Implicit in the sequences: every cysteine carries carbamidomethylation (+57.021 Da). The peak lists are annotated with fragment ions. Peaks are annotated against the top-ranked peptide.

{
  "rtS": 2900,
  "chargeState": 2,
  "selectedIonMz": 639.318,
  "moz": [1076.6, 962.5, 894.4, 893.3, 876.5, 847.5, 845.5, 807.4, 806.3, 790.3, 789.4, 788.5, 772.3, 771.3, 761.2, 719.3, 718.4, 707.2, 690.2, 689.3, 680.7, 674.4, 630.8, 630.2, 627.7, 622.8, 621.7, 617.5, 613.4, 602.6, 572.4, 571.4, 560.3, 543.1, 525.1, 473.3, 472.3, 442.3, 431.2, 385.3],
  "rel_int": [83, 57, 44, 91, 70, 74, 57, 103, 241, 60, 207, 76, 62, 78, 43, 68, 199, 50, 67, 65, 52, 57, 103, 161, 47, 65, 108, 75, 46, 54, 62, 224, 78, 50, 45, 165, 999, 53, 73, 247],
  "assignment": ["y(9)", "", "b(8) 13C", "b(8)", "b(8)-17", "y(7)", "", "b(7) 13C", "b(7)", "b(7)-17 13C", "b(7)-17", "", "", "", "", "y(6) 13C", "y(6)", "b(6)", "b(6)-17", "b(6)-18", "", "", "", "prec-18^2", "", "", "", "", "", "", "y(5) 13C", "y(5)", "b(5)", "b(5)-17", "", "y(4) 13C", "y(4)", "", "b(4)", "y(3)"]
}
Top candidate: SNNDEFVSPLR
Confidence: very high
Lower-ranked matches: nothing close
Modifications: none | Elemental formula: C54H84N16O20 | Monoisotopic mass: 1276.6048 Da | Explained intensity: 76% | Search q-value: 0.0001 | Neutral mass: 1276.621 Da

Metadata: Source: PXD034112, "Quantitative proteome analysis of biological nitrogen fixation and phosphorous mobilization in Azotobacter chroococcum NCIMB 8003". Recorded for this sample: organism: Azotobacter chroococcum; strain: NCIMB 8003; material: cells. For digestion, trypsin was used. Tandem mass spectra were obtained on Orbitrap Fusion by means of CID fragmentation. Fragments were measured at unit resolution, so match them within 0.5 m/z.